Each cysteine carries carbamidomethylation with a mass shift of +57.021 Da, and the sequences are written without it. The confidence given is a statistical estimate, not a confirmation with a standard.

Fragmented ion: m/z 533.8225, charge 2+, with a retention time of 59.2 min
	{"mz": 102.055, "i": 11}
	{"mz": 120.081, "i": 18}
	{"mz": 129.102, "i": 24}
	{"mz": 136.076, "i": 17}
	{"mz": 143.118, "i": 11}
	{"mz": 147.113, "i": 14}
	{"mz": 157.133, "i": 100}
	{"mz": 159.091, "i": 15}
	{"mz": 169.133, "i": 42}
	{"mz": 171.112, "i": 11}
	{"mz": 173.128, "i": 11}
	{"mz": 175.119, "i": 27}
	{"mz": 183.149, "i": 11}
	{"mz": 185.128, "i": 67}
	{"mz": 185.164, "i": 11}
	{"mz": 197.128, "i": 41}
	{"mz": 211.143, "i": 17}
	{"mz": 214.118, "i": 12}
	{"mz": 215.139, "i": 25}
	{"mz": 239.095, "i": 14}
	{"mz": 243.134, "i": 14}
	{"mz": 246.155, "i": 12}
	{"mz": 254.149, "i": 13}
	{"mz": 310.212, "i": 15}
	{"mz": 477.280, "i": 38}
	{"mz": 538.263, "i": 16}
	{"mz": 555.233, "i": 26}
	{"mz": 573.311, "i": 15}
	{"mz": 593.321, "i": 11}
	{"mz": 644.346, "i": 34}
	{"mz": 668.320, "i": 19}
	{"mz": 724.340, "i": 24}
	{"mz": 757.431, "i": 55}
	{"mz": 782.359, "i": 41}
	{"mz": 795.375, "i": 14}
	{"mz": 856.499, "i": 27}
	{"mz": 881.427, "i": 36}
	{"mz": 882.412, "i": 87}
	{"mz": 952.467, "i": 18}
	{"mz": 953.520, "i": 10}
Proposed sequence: IPVLANGNIR (confidence 99%)
Modifications: none; Calculated mass: 1065.6295 Da; Error: +0.9 ppm; Share of listed intensity explained: 23%; Cleavages seen: 6 of 9; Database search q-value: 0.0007; Measured neutral mass: 1065.630 Da; Residues the ladder does not order: N6-I9
Peak identities: y7 at 757.431, y9++ at 477.280, y6 at 644.346, y1 at 175.119, y8 at 856.499, b2 at 211.143, b3 at 310.212, y5 at 573.311, a2 at 183.149
Probable co-eluting peptide: IAVNICYGR (2+), giving b2 at 185.128, y4 at 555.233, y5 at 668.320, y6 at 782.359, y7 at 881.427, y8 at 952.467

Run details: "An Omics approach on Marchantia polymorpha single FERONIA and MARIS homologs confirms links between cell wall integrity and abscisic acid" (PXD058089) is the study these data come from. The sample under study is from Marchantia polymorpha. The study compares Marchantia polymorpha knock-down mutants of the FERONIA homolog (Mpfer-1) and the MARIS homolog (Mpmri-1) with wild-type Tak-1 and Tak-2 by transcriptomics and proteomics. It asks how these cell wall integrity components regulate defense and abscisic acid responses. Thalli with rhizoids ground, urea/DTT extraction, chloroform-methanol precipitation, trypsin digest; pooled library SCX StageTip fractionation; EASY-nLC 1200 C18 nanoLC, Q Exactive Plus, data-dependent Top15 HCD. Sample details: run type: fraction series; material: thallus with rhizoids; pooled conditions: Tak-1, Tak-2, Mpfer-1, Mpmri-1; extract: strong cation exchange fractionation; fraction: SCX fraction 8. Proteins were subjected to digestion with trypsin. MS2 spectra: HCD, acquired on Q Exactive Plus.